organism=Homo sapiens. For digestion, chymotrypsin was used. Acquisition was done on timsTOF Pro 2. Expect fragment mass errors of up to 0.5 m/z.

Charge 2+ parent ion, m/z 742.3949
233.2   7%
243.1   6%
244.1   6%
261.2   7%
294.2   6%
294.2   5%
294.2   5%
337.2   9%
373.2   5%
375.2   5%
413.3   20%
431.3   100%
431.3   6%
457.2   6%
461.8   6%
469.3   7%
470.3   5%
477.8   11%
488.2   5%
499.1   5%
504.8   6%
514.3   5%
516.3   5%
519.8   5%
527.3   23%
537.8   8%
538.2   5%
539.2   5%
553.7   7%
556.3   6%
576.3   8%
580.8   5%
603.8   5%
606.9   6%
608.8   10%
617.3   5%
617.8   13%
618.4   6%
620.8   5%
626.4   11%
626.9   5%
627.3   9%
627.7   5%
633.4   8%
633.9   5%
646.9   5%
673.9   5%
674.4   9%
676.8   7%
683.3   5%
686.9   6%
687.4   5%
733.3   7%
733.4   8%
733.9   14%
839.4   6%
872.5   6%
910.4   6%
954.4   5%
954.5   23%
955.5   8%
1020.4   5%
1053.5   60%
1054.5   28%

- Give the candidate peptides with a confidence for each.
  NGANVRQVDVPTLT
Certainty: 99%

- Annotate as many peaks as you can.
    233.2 y2
  431.3 y4
  872.5 y8
  243.1 b3
  839.4 b8
  954.5 b9
  477.8 b9^2
  1053.5 b10
  527.3 b10^2
  626.4 b12^2
  413.3 y4-18
  955.5 b9+i
  1054.5 b10+i

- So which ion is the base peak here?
  Ion y4 is the peak at m/z 431.3: the last 4 residues (PTLT), charge 1+.

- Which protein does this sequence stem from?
  ATP synthase F(1) complex subunit delta, mitochondrial (ATP5F1D, P30049), residues 51 to 64.

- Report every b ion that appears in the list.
  b3, b8, b9, b10 and b12.

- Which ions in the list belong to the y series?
  y2, y4 and y8.